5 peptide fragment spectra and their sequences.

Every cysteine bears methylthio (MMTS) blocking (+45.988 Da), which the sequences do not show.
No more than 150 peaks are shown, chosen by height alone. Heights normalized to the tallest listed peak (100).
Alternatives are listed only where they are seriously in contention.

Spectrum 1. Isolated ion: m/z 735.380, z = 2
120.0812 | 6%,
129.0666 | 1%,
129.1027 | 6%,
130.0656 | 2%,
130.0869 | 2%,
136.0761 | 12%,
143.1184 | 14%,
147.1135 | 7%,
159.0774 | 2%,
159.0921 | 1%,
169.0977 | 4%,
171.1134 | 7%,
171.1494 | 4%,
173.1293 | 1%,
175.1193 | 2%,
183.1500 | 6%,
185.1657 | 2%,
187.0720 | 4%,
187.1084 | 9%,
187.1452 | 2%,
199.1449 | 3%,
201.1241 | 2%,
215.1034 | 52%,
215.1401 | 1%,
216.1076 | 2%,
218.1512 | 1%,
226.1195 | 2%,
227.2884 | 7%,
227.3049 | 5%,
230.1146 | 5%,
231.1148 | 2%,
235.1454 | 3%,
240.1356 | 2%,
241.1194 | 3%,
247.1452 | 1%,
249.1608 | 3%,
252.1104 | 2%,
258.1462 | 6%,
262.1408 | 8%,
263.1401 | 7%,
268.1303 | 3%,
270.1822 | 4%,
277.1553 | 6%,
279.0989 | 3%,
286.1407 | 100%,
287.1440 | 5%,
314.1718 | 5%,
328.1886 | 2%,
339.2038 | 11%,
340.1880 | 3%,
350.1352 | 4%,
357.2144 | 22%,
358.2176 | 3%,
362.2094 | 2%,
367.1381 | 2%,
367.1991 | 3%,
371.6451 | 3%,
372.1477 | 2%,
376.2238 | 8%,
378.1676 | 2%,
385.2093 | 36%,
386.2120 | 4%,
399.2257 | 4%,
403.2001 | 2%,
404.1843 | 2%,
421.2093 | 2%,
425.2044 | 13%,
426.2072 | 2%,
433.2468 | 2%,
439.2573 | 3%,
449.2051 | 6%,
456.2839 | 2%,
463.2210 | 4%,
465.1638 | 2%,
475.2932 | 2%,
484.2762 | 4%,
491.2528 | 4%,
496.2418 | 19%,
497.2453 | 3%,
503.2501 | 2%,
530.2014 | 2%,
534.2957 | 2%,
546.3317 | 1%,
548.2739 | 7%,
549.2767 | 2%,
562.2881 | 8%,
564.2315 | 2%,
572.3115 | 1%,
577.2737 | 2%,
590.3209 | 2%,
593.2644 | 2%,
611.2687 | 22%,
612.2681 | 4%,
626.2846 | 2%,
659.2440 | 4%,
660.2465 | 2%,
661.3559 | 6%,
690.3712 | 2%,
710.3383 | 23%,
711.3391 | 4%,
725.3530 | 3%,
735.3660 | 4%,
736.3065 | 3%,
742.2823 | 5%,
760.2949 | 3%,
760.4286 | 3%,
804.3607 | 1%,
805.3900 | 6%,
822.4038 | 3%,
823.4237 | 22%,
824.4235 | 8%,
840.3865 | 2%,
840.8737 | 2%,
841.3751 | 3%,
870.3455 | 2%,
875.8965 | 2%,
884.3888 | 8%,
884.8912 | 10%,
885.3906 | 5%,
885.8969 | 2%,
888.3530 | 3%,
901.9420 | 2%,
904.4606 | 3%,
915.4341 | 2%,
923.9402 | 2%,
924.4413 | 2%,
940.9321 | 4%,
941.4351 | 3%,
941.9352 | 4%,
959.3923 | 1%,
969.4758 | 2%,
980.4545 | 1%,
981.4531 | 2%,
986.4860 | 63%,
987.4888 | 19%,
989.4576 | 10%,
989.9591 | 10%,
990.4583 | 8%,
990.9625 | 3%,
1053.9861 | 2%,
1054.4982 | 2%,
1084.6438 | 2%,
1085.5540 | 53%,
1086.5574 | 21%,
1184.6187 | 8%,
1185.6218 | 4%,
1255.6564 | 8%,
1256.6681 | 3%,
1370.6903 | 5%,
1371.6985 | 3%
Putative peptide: VDAVVYLVDAYDK
ID confidence: 0.99
Could also be: n/a
Neutral mass: 1468.745 Da
Order not shown by the fragments: none
What each peak is: 129.1027 = y1-H2O; 130.0869 = y1-NH3; 136.0761 = Imm-Y; 143.1184 = internal AV-CO; 147.1135 = y1; 159.0774 = internal DA-CO; 171.1134 = internal AV; 171.1494 = internal VV-CO; 187.0720 = internal DA; 187.1084 = a2; 199.1449 = internal VV; 215.1034 = b2; 216.1076 = b2 iso1; 235.1454 = internal VY-CO; 249.1608 = internal YL-CO; 258.1462 = a3; 262.1408 = y2; 263.1401 = internal VY; 268.1303 = b3-H2O; 270.1822 = internal AVV; 277.1553 = internal YL; 279.0989 = internal YD; 286.1407 = b3; 287.1440 = b3 iso1; 328.1886 = internal LVD; 350.1352 = internal DAY; 357.2144 = a4; 358.2176 = a4 iso1; 362.2094 = internal VVY; 367.1991 = b4-H2O; 376.2238 = internal VYL; 385.2093 = b4; 386.2120 = b4 iso1; 399.2257 = internal LVDA; 425.2044 = y3; 426.2072 = y3 iso1; 433.2468 = internal AVVY; 449.2051 = internal VDAY; 456.2839 = a5; 465.1638 = internal DAYD; 475.2932 = internal VVYL; 484.2762 = b5; 491.2528 = internal YLVD; 496.2418 = y4; 497.2453 = y4 iso1; 593.2644 = y5-H2O; 611.2687 = y5; 612.2681 = y5 iso1; 710.3383 = y6; 711.3391 = y6 iso1; 760.4286 = b7; 823.4237 = y7; 824.4235 = y7 iso1; 986.4860 = y8; 987.4888 = y8 iso1; 1085.5540 = y9; 1086.5574 = y9 iso1; 1184.6187 = y10; 1185.6218 = y10 iso1; 1255.6564 = y11; 1256.6681 = y11 iso1; 1370.6903 = y12; 1371.6985 = y12 iso1

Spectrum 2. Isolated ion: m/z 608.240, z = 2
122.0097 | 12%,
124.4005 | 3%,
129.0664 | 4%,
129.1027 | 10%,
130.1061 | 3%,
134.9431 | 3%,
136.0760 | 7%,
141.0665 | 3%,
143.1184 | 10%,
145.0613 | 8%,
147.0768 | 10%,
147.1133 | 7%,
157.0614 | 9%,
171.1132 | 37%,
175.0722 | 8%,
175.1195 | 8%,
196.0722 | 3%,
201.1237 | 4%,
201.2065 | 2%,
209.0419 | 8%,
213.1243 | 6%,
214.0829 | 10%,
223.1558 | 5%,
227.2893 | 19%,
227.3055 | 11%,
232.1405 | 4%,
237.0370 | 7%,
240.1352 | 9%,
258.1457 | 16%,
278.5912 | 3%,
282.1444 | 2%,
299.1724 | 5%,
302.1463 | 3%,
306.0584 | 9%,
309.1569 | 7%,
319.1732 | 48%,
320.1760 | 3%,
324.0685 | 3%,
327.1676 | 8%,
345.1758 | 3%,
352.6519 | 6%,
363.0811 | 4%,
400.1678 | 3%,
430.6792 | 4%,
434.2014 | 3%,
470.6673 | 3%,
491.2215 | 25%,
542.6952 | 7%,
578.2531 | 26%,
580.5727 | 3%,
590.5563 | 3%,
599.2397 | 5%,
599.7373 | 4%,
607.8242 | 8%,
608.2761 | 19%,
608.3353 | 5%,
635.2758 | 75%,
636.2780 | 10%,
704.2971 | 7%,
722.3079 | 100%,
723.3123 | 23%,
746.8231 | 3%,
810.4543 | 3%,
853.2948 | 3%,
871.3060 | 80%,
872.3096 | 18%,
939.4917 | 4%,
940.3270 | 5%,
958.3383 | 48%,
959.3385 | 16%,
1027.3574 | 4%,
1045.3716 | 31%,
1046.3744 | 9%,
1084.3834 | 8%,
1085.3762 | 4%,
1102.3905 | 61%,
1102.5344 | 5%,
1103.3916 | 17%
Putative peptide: LGSSCSGSGDSGR
ID confidence: 0.99
Could also be: n/a
Protein match: Filaggrin-2 (FLG2, Q5D862)
Neutral mass: 1214.465 Da
Order not shown by the fragments: none
What each peak is: 143.1184 = a2; 145.0613 = internal GS; 147.0768 = internal SS-CO; 157.0614 = internal SS-H2O; 171.1132 = b2; 175.0722 = internal SS; 175.1195 = y1; 209.0419 = internal SC-CO; 232.1405 = y2; 237.0370 = internal SC; 240.1352 = b3-H2O; 258.1457 = b3; 302.1463 = y3-NH3; 306.0584 = internal SSC-H2O; 319.1732 = y3; 320.1760 = y3 iso1; 324.0685 = internal SSC; 327.1676 = b4-H2O; 345.1758 = b4; 352.6519 = y8-H2O++; 434.2014 = y4; 470.6673 = y10-H2O++; 491.2215 = y5; 542.6952 = y12-H2O++; 578.2531 = y6; 599.2397 = p-H2O++; 599.7373 = p-H2O++ iso1; 635.2758 = y7; 636.2780 = y7 iso1; 704.2971 = y8-H2O; 722.3079 = y8; 723.3123 = y8 iso1; 853.2948 = y9-H2O; 871.3060 = y9; 872.3096 = y9 iso1; 940.3270 = y10-H2O; 958.3383 = y10; 959.3385 = y10 iso1; 1027.3574 = y11-H2O; 1045.3716 = y11; 1046.3744 = y11 iso1; 1084.3834 = y12-H2O; 1102.3905 = y12; 1103.3916 = y12 iso1

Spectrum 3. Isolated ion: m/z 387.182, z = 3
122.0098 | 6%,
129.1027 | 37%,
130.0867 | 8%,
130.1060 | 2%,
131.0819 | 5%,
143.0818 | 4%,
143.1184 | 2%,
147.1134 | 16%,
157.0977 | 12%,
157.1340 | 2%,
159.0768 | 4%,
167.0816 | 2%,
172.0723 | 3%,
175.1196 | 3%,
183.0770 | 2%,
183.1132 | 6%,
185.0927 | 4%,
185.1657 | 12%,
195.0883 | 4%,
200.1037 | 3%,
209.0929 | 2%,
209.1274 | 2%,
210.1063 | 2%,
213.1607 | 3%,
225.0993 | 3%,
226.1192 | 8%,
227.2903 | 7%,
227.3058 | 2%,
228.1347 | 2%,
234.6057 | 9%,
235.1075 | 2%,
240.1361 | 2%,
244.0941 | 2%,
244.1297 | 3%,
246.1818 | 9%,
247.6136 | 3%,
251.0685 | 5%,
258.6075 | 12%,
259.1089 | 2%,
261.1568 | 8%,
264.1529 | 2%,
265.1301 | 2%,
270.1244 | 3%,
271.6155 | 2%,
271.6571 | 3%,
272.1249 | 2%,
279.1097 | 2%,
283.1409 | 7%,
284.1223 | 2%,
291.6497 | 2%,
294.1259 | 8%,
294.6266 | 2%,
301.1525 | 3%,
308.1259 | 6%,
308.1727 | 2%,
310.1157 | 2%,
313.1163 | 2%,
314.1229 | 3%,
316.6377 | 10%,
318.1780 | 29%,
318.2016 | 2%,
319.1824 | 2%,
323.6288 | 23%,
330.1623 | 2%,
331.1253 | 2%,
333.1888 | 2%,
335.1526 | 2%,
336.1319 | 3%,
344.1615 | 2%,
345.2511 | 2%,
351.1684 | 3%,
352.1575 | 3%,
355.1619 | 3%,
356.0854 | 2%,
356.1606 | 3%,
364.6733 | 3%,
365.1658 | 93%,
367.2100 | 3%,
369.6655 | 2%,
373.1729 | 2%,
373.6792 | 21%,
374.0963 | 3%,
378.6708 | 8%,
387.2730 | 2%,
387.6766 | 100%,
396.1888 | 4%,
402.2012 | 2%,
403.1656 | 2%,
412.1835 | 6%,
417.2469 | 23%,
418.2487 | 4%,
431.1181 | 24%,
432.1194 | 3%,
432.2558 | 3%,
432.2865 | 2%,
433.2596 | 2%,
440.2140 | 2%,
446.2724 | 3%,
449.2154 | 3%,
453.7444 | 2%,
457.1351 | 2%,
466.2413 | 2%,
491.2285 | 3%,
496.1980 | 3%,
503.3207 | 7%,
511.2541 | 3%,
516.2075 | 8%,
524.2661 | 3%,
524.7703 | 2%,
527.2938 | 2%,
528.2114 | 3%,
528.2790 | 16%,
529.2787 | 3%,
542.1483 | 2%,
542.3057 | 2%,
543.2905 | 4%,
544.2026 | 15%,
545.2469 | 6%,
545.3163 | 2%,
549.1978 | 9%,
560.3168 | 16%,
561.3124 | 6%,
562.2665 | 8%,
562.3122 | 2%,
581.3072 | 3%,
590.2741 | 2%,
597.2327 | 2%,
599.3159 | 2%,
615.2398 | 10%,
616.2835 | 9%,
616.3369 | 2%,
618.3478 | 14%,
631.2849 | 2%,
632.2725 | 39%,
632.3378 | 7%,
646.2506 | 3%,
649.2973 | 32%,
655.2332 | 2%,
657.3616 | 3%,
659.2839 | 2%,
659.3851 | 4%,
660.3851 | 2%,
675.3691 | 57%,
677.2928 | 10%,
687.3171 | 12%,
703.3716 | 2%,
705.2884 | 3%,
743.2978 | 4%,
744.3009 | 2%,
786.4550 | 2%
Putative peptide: CSHGIAQVGNK
ID confidence: 0.99
Could also be: n/a
Neutral mass: 1158.524 Da
Order not shown by the fragments: C1-H3
What each peak is: 122.0098 = a1; 129.1027 = y1-H2O; 130.0867 = y1-NH3; 130.1060 = y1-H2O iso1; 131.0819 = y2++; 147.1134 = y1; 209.1274 = y4++; 244.1297 = y2-NH3; 261.1568 = y2; 301.1525 = y3-NH3; 308.1259 = b6++; 308.1727 = internal HGI; 318.1780 = y3; 319.1824 = y3 iso1; 356.0854 = b3-H2O; 374.0963 = b3; 417.2469 = y4; 418.2487 = y4 iso1; 431.1181 = b4; 432.1194 = b4 iso1; 453.7444 = y9-NH3++; 516.2075 = a5; 528.2790 = y5-NH3; 529.2787 = y5-NH3 iso1; 544.2026 = b5; 597.2327 = b6-H2O; 599.3159 = y6-NH3; 615.2398 = b6; 743.2978 = b7; 744.3009 = b7 iso1; 786.4550 = y8

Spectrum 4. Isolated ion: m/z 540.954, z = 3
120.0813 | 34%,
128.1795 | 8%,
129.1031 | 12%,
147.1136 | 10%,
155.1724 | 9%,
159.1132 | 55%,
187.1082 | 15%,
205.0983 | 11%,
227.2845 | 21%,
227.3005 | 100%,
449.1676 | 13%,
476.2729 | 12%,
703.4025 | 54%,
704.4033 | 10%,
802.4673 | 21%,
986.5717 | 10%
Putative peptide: SVFGEDALVNLSIEK
ID confidence: 0.90
Could also be: n/a
Protein match: Coatomer subunit beta-2 (At4g31490, Q9SV20)
Neutral mass: 1619.840 Da
Order not shown by the fragments: S1-V2, F3-L8, N10-L11, S12-E14
What each peak is: 120.0813 = Imm-F; 129.1031 = y1-H2O; 147.1136 = y1; 159.1132 = a2; 187.1082 = b2; 205.0983 = internal FG; 449.1676 = internal FGED; 476.2729 = y4; 703.4025 = y6; 704.4033 = y6 iso1; 802.4673 = y7

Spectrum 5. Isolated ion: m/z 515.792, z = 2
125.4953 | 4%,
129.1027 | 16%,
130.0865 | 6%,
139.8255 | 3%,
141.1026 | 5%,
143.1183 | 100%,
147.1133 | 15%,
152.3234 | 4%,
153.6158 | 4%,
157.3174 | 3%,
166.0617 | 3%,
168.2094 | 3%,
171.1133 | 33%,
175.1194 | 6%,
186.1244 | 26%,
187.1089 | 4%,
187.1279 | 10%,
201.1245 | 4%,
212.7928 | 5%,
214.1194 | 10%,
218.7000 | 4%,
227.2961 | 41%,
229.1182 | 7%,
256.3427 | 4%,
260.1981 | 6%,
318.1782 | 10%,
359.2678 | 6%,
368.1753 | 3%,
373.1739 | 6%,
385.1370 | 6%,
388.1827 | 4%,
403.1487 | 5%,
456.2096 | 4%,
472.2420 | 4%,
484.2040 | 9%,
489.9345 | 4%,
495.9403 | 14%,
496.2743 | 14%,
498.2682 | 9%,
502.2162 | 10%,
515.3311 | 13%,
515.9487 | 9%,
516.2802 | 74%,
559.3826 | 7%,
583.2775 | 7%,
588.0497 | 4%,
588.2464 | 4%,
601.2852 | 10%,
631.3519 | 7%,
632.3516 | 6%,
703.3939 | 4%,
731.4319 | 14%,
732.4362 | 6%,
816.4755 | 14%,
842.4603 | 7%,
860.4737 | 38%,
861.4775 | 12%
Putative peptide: AVEGDTVVIK
ID confidence: 0.99
Could also be: n/a
Neutral mass: 1029.569 Da
Order not shown by the fragments: A1-V2, G4-D5, T6-V7
What each peak is: 129.1027 = y1-H2O; 130.0865 = y1-NH3; 143.1183 = a2; 147.1133 = y1; 171.1133 = b2; 201.1245 = internal TV; 229.1182 = internal VE; 260.1981 = y2; 359.2678 = y3; 373.1739 = internal GDTV; 403.1487 = internal EGDT; 559.3826 = y5; 731.4319 = y7; 732.4362 = y7 iso1; 842.4603 = y8-H2O; 860.4737 = y8; 861.4775 = y8 iso1

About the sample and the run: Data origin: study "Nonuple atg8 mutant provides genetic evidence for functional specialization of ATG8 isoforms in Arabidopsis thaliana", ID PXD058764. The sample derives from Arabidopsis thaliana. The sample: strain: Col-0; material: seedlings, 7-day-old; extract: streptavidin pull-down of biotinylated proteins, on-bead trypsin digest. For digestion, trypsin was used. Acquired on Orbitrap Exploris 480 with HCD.